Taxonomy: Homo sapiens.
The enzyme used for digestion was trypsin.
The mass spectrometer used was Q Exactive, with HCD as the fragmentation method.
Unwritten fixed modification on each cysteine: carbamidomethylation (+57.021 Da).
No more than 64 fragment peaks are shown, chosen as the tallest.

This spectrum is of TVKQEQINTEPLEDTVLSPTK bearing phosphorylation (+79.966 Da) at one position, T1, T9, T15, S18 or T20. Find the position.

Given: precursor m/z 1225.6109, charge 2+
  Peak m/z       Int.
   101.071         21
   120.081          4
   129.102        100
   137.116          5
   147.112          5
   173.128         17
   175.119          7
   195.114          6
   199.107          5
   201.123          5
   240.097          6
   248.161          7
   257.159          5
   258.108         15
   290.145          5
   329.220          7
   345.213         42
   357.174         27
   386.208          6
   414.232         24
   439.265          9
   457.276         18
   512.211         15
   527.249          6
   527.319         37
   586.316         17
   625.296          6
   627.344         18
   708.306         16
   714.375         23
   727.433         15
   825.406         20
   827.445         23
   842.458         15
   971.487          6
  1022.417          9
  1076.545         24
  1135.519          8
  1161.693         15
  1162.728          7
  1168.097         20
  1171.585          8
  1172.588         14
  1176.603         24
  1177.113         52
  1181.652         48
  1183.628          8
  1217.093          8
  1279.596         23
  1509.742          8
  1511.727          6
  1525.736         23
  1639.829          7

Judged by y2 at 248.161 and y3 at 345.213, the fit is to S18 and not to T20. Judged by y4 at 512.211 and y5 at 625.296, the fit is to S18 and not to T15. Looking at y4 at 512.211, y7 at 825.406 and y11 at 1279.596, the match is with S18, not with T9. The site turns out to be S18: TVKQEQINTEPLEDTVLS(+79.97)PTK.

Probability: 99%
Peak labels: {"101.071": "imm. Q", "129.102": "y1-H2O", "147.112": "y1", "173.128": "a2", "199.107": "int(PT)", "201.123": "b2", "240.097": "int(QE-H2O)", "248.161": "y2", "257.159": "int(KQ)", "258.108": "int(QE)", "329.220": "b3", "345.213": "y3", "414.232": "y4-H3PO4", "439.265": "b4-H2O", "457.276": "b4", "512.211": "y4", "527.319": "y5-H3PO4", "586.316": "b5", "625.296": "y5", "714.375": "b6", "727.433": "y7-H3PO4", "825.406": "y7", "842.458": "y8-H3PO4", "971.487": "y9-H3PO4", "1076.545": "y19-H3PO4++", "1171.585": "b10", "1176.603": "precursor-H3PO4++", "1177.113": "precursor-H3PO4++ isotope", "1181.652": "y11-H3PO4", "1217.093": "precursor-NH3++", "1279.596": "y11"}